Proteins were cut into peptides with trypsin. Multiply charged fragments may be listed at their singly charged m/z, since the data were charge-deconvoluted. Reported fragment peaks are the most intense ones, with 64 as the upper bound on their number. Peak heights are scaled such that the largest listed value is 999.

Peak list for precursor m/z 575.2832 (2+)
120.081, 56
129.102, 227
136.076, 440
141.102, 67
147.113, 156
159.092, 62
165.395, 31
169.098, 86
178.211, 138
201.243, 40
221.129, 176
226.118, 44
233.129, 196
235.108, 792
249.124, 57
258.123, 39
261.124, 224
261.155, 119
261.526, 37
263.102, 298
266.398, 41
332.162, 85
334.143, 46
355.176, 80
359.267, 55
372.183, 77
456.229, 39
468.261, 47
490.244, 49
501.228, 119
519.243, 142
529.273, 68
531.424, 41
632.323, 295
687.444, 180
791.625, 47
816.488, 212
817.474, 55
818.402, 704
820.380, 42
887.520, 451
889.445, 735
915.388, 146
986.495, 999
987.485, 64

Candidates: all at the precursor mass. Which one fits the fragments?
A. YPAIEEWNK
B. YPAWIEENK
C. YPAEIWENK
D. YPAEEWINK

YPAWIEENK, labeled B. The b and y ion matches total 7 for A, 9 for B, 7 for C and 7 for D.

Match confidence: high
Peak annotations:
147.113  y1
261.155  y2
519.243  y4
632.323  y5
818.402  y6
889.445  y7
986.495  y8
261.124  b2
332.162  b3
129.102  y1-H2O
372.183  y3-H2O
501.228  y4-H2O
233.129  a2
141.102  internal PA-CO
169.098  internal PA
258.123  internal AW
355.176  internal PAW
468.261  internal PAWI
136.076  immonium Y
159.092  immonium W